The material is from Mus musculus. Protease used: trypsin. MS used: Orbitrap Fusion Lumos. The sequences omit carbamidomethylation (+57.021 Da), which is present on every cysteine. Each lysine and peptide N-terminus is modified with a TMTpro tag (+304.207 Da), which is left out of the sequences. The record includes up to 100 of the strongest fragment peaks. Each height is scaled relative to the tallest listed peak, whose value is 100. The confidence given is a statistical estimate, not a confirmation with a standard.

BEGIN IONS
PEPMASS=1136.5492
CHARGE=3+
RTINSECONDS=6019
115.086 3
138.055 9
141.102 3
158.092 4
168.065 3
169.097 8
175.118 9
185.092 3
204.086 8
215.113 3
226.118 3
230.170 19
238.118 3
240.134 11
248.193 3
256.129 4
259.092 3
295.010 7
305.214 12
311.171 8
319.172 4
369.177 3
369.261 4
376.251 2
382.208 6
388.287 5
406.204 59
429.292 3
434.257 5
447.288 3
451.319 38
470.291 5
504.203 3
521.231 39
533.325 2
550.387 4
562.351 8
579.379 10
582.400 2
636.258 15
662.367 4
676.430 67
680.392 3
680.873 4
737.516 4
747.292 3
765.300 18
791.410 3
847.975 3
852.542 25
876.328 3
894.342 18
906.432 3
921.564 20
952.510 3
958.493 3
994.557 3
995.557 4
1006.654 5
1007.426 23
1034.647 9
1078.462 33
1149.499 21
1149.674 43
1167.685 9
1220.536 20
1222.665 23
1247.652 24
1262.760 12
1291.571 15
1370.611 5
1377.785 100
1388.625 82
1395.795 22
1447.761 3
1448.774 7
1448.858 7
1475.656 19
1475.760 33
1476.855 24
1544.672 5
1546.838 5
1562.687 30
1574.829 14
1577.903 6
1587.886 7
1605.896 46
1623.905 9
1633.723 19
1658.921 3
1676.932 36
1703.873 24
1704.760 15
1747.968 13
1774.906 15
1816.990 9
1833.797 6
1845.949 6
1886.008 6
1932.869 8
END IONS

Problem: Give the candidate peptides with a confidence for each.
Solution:
* KDS[+79.9663]LDLDVEAASSPAAAALEEDDSSGR	0.99

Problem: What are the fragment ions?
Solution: 1377.79 = b7-H3PO4; 1388.63 = y14; 406.20 = y4; 1605.90 = b9-H3PO4; 1149.67 = b5-H3PO4; 521.23 = y5; 1676.93 = b10-H3PO4; 1078.46 = y10; 1475.76 = b7; 1562.69 = y16; 852.54 = b2; 1476.86 = b8-H3PO4; 1247.65 = b5; 1703.87 = b9; 1007.43 = y9; 1149.50 = y11; 921.56 = b3-H3PO4; 1220.54 = y12; 1475.66 = y15; 1633.72 = y17; 894.34 = y8; 765.30 = y7; 1704.76 = y18; 636.26 = y6; 1774.91 = b10; 1291.57 = y13; 1574.83 = b8; 1747.97 = b11-H3PO4; 305.21 = cleaved tag; 1262.76 = b6-H3PO4; 240.13 = PAA internal; 175.12 = y1; 1034.65 = b4-H3PO4; 169.10 = PA internal; 311.17 = PAAA internal; 1932.87 = y20; 1833.80 = y19; 382.21 = PAAAA internal; 1845.95 = b11; 1370.61 = y14-H2O; 1546.84 = a8; 1544.67 = y16-H2O; 369.26 = b1²⁺; 737.52 = b1; 256.13 = SPA internal; 158.09 = y1-NH3; 319.17 = y3; 680.87 = b6²⁺; 1447.76 = a7; 141.10 = PA-CO internal; 504.20 = y5-NH3; 215.11 = y2-NH3; 876.33 = y8-H2O; 259.09 = EE internal; 238.12 = SPA-H2O internal; 185.09 = SP internal; 747.29 = y7-H2O

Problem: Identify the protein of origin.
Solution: Regulator of microtubule dynamics protein 3 (Rmdn3, Q3UJU9), residues 210 to 236.